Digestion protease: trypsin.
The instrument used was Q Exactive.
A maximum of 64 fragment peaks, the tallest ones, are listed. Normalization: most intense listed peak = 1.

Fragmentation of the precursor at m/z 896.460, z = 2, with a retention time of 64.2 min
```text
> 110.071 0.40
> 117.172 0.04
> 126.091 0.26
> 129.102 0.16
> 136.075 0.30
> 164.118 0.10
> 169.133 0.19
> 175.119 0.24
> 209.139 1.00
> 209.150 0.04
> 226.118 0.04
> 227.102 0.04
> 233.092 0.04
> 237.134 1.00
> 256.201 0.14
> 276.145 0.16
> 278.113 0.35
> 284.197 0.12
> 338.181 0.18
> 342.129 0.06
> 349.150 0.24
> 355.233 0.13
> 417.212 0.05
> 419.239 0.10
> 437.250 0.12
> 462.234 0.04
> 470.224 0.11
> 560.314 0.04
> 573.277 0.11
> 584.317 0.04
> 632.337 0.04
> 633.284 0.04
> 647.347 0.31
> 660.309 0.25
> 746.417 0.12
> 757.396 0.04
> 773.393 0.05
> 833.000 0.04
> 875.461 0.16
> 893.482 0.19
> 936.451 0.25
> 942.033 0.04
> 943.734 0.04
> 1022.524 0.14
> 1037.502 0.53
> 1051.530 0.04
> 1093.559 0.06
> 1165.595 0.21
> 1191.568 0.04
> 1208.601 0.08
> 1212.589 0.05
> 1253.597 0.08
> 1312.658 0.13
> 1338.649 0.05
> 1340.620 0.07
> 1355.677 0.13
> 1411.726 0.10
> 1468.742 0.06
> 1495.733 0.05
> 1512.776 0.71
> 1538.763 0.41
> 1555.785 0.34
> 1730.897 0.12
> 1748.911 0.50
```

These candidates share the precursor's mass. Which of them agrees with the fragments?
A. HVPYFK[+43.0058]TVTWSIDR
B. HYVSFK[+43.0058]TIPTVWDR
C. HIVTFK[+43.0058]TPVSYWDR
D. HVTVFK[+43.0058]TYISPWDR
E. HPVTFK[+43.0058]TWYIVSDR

HVTVFK[+43.0058]TYISPWDR, option D.

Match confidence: probable, 90%
Peak annotations:
- 110.071: imm H
- 136.075: imm Y
- 175.119: y1
- 209.139: a2
- 237.134: b2
- 338.181: b3
- 419.239: b4-H2O
- 437.250: b4
- 573.277: y4
- 584.317: b5
- 660.309: y5
- 773.393: y6
- 936.451: y7
- 1037.502: y8
- 1191.568: y9-NH3
- 1208.601: y9
- 1338.649: y10-NH3
- 1355.677: y10
- 1538.763: y12-NH3
- 1555.785: y12